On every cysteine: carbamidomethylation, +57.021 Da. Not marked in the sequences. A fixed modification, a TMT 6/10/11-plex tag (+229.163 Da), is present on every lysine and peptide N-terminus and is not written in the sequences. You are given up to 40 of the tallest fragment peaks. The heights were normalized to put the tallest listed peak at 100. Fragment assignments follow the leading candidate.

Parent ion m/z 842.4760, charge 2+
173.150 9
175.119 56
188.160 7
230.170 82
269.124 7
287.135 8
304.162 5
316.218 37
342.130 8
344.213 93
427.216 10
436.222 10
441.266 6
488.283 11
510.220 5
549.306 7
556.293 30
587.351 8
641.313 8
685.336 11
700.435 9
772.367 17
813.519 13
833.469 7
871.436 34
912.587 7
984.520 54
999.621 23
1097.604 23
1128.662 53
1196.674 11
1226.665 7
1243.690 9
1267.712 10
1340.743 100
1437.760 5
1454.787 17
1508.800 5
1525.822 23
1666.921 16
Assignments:
175.119	y1+ +R
304.162	y2+ +E
488.283	y4+ +AI
587.351	y5+ +V
700.435	y6+ +L
813.519	y7+ +L
912.587	y8+ +V
999.621	y9+ +S
1128.662	y10+ +E
1243.690	y11+ +D
1340.743	y12+ +P
344.213	b1+ +N
441.266	b2+ +P
556.293	b3+ +D
685.336	b4+ +E
772.367	b5+ +S
871.436	b6+ +V
984.520	b7+ +L
1097.604	b8+ +L
1196.674	b9+ +V
1267.712	b10+ +A
287.135	y2-NH3+
1226.665	y11-NH3+
316.218	a1+
833.469	parent-H2O++
342.130	internal PDE
641.313	internal PDESVL
230.170	cleaved tag
Proposed peptides:
- NPDESVLLVAIER [confident]
PTMs: only the fixed ones
Elemental formula: C71[13C]4H127N18[15N]O24
Calculated mass: 1682.9406 Da
Explained intensity: 86%
Bonds covered: 12 of 12
From protein: 2-oxoglutarate dehydrogenase E1 component (odhA, P0C601)
Taxon: Staphylococcus aureus
Stretches of unproven order: none

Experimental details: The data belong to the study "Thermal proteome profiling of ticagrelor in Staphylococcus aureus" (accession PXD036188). Material from Staphylococcus aureus was analysed. Recorded for this sample: tmt mix: ticagrelor doses and temperatures (2D thermal proteome profiling). Proteolysis: trypsin. The mass spectrometer used for acquisition was Q Exactive.